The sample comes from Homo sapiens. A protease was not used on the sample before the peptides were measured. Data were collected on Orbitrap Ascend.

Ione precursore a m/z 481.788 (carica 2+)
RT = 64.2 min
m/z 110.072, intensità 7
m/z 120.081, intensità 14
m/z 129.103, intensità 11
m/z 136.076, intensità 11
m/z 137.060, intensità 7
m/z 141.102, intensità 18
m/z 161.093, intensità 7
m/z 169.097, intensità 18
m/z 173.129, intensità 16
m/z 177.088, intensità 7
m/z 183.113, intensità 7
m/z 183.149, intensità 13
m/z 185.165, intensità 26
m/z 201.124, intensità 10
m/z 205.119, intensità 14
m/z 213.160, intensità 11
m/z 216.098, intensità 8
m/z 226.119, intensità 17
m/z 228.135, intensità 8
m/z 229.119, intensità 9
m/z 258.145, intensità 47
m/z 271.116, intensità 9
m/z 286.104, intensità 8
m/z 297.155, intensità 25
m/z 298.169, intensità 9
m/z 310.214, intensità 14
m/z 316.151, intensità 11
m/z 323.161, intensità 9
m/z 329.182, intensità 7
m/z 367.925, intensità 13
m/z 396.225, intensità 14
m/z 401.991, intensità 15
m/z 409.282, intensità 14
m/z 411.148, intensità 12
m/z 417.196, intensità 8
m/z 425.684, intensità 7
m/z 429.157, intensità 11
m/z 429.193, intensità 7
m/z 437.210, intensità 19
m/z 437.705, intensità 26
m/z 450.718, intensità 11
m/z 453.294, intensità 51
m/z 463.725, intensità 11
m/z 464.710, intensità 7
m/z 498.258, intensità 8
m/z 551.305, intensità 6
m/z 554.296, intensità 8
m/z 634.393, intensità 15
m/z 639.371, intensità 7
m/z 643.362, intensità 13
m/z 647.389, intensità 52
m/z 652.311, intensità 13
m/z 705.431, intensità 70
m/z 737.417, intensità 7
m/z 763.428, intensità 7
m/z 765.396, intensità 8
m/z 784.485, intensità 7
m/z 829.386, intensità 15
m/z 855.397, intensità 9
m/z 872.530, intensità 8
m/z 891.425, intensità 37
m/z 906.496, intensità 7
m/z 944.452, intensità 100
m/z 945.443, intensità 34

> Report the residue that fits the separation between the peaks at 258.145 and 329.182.
It works out to 71.037, which fits alanine (A) (residue mass 71.037).

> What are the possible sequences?
VPIVPQAPAA - high

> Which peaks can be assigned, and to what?
161.093: y2; 258.145: y3; 329.182: y4; 554.296: y6; 310.214: b3; 409.282: b4; 634.393: b6; 705.431: b7

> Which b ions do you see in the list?
b3, b4, b6 and b7.